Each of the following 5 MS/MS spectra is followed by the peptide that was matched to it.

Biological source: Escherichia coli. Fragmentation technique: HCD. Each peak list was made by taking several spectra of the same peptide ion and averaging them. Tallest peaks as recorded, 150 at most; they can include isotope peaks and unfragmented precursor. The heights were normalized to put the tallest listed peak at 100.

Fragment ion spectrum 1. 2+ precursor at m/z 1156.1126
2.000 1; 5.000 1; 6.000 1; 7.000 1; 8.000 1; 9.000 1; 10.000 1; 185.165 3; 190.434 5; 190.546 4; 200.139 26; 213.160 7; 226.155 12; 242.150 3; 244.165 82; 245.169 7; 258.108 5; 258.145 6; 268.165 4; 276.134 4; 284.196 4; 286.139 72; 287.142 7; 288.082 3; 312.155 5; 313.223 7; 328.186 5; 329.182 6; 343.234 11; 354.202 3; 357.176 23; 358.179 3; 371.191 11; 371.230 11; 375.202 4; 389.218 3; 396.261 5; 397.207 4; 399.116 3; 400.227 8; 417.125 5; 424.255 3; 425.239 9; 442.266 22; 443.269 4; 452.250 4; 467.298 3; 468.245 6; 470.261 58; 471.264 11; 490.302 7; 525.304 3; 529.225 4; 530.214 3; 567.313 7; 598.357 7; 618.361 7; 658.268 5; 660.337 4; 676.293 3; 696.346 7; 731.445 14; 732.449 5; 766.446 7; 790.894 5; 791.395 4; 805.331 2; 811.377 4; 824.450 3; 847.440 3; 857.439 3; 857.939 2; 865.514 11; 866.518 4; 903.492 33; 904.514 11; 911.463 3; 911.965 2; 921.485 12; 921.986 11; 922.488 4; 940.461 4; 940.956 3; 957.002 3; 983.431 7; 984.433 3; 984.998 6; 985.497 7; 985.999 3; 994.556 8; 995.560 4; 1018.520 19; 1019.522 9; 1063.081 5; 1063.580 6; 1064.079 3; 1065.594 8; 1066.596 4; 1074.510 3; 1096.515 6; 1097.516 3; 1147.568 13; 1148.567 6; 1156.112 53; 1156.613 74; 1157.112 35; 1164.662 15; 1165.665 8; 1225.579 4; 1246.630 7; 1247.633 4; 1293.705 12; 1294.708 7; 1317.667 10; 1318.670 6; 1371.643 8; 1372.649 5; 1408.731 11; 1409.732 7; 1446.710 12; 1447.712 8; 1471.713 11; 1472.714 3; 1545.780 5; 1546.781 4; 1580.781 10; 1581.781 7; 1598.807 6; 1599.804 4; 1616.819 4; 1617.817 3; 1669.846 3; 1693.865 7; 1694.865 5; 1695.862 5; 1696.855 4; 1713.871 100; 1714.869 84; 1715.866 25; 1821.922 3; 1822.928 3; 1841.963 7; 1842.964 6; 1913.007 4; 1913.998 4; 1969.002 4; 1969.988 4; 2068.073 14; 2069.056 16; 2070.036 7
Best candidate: ADVLAKPAVEAVEN(+0.98)GDIQFVPK
Conf.: 99%
Assigned peaks: int VL-CO = 185.165, int AK = 200.139, int VL = 213.160, y2-H2O = 226.155, int IQ = 242.150, y2 = 244.165, y2 M+1 = 245.169, a3 = 258.145, int PAV = 268.165, int QF = 276.134, int VLA = 284.196, b3 = 286.139, b3 M+1 = 287.142, int N(+0.98)GD = 288.082, int LAK = 313.223, int DVL = 328.186, y3 = 343.234, int DIQ = 357.176, int DIQ M+1 = 358.179, int AVEA = 371.191, int QFV = 375.202, int IQF = 389.218, int KPAV = 396.261, int PAVE = 397.207, int EN(+0.98)GD = 417.125, a5 = 442.266, a5 M+1 = 443.269, b5-H2O = 452.250, int PAVEA = 468.245, b5 = 470.261, b5 M+1 = 471.264, y4 = 490.302, int PAVEAV = 567.313, b6 = 598.357, y5 = 618.361, y6 = 731.445, y6 M+1 = 732.449, b8 = 766.446, b16++ = 790.894, b16++ M+1 = 791.395, b17++ = 847.440, y16++ = 857.439, y16++ M+1 = 857.939, b9 = 865.514, b9 M+1 = 866.518, y8 = 903.492, b18++ = 911.463, b18++ M+1 = 911.965, y17++ = 921.485, y17++ M+1 = 921.986, y17++ M+2 = 922.488, y18++ = 957.002, b19++ = 984.998, b19++ M+1 = 985.497, b19++ M+2 = 985.999, b10 = 994.556, b10 M+1 = 995.560, y9 = 1018.520, y9 M+1 = 1019.522, y20++ = 1063.081, y20++ M+1 = 1063.580, y20++ M+2 = 1064.079, b11 = 1065.594, b11 M+1 = 1066.596, y10 = 1147.568, y10 M+1 = 1148.567, precursor++ = 1156.112, precursor++ M+1 = 1156.613, precursor++ M+2 = 1157.112, b12 = 1164.662, b12 M+1 = 1165.665, y11 = 1246.630, y11 M+1 = 1247.633, b13 = 1293.705, b13 M+1 = 1294.708, y12 = 1317.667, y12 M+1 = 1318.670, b14 = 1408.731, b14 M+1 = 1409.732, y13 = 1446.710, y13 M+1 = 1447.712, y14 = 1545.780, y14 M+1 = 1546.781, b16 = 1580.781, b16 M+1 = 1581.781, y15-H2O = 1598.807, y15-H2O M+1 = 1599.804, y15 = 1616.819, y15 M+1 = 1617.817, b17 = 1693.865, b17 M+1 = 1694.865, b17 M+2 = 1695.862, b17 M+3 = 1696.855, y16 = 1713.871, y16 M+1 = 1714.869, y16 M+2 = 1715.866, b18 = 1821.922, b18 M+1 = 1822.928, y17 = 1841.963, y17 M+1 = 1842.964, y18 = 1913.007, y18 M+1 = 1913.998, b19 = 1969.002, b19 M+1 = 1969.988, b20 = 2068.073, b20 M+1 = 2069.056, b20 M+2 = 2070.036

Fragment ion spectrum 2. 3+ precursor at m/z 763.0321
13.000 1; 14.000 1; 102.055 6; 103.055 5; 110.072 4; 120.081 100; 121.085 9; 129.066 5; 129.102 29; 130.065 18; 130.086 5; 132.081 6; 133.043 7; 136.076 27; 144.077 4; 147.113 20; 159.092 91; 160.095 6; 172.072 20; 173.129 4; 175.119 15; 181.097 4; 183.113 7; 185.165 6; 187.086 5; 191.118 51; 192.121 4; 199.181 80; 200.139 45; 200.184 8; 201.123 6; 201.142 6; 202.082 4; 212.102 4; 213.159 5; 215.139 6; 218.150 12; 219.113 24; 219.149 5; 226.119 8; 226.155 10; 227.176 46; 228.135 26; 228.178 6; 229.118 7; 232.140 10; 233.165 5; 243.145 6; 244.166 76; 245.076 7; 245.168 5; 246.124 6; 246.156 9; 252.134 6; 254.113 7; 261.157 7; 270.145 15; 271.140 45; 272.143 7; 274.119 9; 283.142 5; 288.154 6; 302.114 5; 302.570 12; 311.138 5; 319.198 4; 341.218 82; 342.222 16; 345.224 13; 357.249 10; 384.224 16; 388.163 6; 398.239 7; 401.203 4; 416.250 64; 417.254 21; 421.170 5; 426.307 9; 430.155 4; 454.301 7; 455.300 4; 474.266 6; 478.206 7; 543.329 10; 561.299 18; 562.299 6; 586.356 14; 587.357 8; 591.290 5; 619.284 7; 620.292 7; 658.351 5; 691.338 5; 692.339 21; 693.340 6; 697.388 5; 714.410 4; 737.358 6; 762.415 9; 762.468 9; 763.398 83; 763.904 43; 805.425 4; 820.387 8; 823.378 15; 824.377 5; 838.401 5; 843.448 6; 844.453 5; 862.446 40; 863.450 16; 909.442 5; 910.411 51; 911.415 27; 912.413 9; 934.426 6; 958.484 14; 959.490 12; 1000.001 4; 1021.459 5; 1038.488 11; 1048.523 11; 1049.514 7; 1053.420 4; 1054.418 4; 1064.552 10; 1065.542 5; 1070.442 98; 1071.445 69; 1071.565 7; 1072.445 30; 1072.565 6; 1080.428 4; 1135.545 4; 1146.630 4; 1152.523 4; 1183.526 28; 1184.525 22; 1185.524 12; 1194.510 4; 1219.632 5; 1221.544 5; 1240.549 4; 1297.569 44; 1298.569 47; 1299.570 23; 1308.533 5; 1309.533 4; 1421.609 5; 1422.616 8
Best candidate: AFFGDKATAENSWGFDWLPK
Conf.: 99%
Assigned peaks: E immonium = 102.055, F immonium = 120.081, F immonium M+1 = 121.085, y1-H2O = 129.102, y1-NH3 = 130.086, y1 = 147.113, W immonium = 159.092, W immonium M+1 = 160.095, a2 = 191.118, a2 M+1 = 192.121, b2 = 219.113, y2-H2O = 226.155, y2 = 244.166, y2 M+1 = 245.168, y3 = 357.249, int NSW = 388.163, int SWGF = 478.206, y4 = 543.329, b12++ = 620.292, y5 = 658.351, b7 = 737.358, y6 = 805.425, b8 = 838.401, y7 = 862.446, y7 M+1 = 863.450, b9 = 909.442, b10-NH3 = 1021.459, b10 = 1038.488, y8 = 1048.523, y8 M+1 = 1049.514, b11 = 1152.523, b12-H2O = 1221.544

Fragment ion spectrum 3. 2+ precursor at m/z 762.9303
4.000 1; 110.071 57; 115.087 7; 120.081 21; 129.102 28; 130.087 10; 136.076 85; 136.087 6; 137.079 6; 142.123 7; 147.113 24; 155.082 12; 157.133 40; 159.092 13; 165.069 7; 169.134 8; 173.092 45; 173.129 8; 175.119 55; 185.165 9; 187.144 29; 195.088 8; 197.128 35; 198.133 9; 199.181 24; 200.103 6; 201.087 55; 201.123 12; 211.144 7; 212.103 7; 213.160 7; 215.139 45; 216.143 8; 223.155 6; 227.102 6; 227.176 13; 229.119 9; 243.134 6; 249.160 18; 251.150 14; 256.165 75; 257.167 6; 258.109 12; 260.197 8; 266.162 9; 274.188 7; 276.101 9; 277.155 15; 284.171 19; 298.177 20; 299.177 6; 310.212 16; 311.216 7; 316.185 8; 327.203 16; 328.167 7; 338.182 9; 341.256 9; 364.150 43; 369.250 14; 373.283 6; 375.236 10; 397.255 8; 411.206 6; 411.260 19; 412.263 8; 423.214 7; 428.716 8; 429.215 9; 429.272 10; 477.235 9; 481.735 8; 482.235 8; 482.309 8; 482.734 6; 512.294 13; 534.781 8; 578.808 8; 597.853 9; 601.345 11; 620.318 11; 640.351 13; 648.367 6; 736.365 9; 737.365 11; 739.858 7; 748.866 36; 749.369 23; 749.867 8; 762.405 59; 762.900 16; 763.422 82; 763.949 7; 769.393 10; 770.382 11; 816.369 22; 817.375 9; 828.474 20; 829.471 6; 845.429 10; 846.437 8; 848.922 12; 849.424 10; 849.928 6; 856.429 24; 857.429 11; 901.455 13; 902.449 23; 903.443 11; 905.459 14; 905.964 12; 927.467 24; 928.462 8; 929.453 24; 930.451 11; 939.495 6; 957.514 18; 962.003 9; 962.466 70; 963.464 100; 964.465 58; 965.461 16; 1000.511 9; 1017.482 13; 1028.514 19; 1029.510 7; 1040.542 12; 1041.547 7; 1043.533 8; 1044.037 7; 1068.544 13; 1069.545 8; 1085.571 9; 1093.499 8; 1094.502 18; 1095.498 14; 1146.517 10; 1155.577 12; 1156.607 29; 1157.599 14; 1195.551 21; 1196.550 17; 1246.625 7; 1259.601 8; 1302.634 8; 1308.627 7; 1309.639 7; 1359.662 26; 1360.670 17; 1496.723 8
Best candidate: AIALAQEGGIGFIHK
Conf.: 99%
Assigned peaks: H immonium = 110.071, F immonium = 120.081, y1-H2O = 129.102, y1-NH3 = 130.087, y1 = 147.113, a2 = 157.133, b3 = 256.165, b3 M+1 = 257.167, y2-H2O = 266.162, y2 = 284.171, a4 = 341.256, b4 = 369.250, y3 = 397.255, y10-NH3++ = 534.781, y11++ = 578.808, y5 = 601.345, y8 = 828.474, y8 M+1 = 829.471, y9 = 957.514, y10-NH3 = 1068.544, y10-NH3 M+1 = 1069.545, y10 = 1085.571, y11 = 1156.607, y11 M+1 = 1157.599

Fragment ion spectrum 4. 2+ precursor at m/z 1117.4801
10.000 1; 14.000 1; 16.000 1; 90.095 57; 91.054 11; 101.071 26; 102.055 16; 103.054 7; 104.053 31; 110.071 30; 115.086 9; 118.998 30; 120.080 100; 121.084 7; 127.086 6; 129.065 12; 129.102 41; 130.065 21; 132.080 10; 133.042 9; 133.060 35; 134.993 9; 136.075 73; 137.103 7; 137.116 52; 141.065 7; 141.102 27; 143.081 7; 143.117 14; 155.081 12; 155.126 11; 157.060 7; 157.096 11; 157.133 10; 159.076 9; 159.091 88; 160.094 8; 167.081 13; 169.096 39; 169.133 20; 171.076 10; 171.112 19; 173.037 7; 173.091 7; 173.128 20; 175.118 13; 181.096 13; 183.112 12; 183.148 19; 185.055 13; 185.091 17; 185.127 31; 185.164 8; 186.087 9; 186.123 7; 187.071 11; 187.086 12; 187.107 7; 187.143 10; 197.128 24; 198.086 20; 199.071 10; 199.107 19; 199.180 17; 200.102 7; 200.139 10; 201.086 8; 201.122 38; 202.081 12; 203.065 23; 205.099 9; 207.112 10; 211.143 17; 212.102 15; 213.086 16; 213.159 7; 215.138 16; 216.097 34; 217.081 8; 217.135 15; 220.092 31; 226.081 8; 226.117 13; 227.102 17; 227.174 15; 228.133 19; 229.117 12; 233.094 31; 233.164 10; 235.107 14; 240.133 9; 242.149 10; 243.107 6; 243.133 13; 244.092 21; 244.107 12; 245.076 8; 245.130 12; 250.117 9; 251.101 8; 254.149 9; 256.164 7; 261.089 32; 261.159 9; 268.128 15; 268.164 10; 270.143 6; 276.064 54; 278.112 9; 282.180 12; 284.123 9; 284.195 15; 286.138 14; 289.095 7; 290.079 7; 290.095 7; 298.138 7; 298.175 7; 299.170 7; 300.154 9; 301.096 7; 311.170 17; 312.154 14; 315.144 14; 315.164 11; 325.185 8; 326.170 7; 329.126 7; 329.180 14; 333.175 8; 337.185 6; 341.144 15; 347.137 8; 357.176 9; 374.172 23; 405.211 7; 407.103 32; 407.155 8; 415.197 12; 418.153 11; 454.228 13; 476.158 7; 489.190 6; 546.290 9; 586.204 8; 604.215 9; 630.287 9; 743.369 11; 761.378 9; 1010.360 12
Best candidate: AGWCADYNEPTSFLNTMLSN
Conf.: 90%
Assigned peaks: a2 = 101.071, E immonium = 102.055, M immonium = 104.053, F immonium = 120.080, F immonium M+1 = 121.084, b2 = 129.065, y1 = 133.060, Y immonium = 136.075, W immonium = 159.091, W immonium M+1 = 160.094, y2-H2O = 202.081, y2-NH3 = 203.065, y2 = 220.092, int PTS-H2O = 268.128, int PTS = 286.138, int CAD = 290.079, int LNT-H2O = 311.170, b3 = 315.144, y3-H2O = 315.164, int NTM-H2O = 329.126, int LNT = 329.180, y3 = 333.175, int NEP = 341.144, int NTM = 347.137, int YNE = 407.155, b4 = 418.153, int WCAD = 476.158, b5 = 489.190, int PTSFL = 546.290, b6-H2O = 586.204, b6 = 604.215, b9 = 1010.360

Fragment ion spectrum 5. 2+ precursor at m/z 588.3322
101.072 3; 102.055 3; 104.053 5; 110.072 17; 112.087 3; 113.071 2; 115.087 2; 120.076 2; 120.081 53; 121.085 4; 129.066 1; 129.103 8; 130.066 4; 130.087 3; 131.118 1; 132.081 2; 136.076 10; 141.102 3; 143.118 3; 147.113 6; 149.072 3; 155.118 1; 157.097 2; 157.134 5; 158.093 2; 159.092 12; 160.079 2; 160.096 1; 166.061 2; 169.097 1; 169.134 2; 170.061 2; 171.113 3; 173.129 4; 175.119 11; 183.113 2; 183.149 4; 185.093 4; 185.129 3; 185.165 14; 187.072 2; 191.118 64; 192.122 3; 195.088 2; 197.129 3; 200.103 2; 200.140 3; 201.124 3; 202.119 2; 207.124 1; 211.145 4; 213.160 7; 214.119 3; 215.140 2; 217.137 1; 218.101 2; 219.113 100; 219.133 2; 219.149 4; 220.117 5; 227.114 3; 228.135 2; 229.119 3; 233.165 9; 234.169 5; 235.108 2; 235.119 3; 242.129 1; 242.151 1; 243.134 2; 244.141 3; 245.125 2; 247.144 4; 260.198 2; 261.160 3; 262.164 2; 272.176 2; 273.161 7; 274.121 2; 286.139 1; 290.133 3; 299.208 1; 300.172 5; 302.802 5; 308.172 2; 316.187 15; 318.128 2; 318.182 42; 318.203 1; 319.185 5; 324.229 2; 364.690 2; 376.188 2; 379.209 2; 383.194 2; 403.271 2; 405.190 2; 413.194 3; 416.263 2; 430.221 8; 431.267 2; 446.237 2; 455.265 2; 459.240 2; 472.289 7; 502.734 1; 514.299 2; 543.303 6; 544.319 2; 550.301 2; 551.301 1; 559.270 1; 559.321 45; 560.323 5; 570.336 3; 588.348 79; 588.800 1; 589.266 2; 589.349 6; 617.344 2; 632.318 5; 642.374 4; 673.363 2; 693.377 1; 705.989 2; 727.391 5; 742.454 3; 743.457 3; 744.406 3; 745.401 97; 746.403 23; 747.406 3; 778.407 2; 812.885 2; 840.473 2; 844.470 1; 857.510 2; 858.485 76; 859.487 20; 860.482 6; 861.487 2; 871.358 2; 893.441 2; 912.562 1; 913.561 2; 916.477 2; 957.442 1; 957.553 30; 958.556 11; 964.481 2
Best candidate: AFVLWSRPSL
Conf.: 99%
Assigned peaks: R-NH3 immonium = 112.087, F immonium = 120.081, F immonium M+1 = 121.085, int PS-CO = 157.097, W immonium = 159.092, W immonium M+1 = 160.096, int PS = 185.093, int VL-CO = 185.165, a2 = 191.118, a2 M+1 = 192.122, y2-H2O = 201.124, int VL = 213.160, b2 = 219.113, y2 = 219.133, int FV-CO = 219.149, b2 M+1 = 220.117, int SR = 244.141, int FV = 247.144, int WS = 274.121, b3-H2O = 300.172, y3 = 316.187, b3 = 318.182, b3 M+1 = 319.185, y6-NH3++ = 364.690, a4 = 403.271, int WSR = 430.221, b4 = 431.267, y4-NH3 = 455.265, y4 = 472.289, int LWSR = 543.303, y5 = 559.321, y5 M+1 = 560.323, a5 = 589.349, b5 = 617.344, y6-H2O = 727.391, y6 = 745.401, y6 M+1 = 746.403, y6 M+2 = 747.406, y7-H2O = 840.473, y7 = 858.485, y7 M+1 = 859.487, y7 M+2 = 860.482, y7 M+3 = 861.487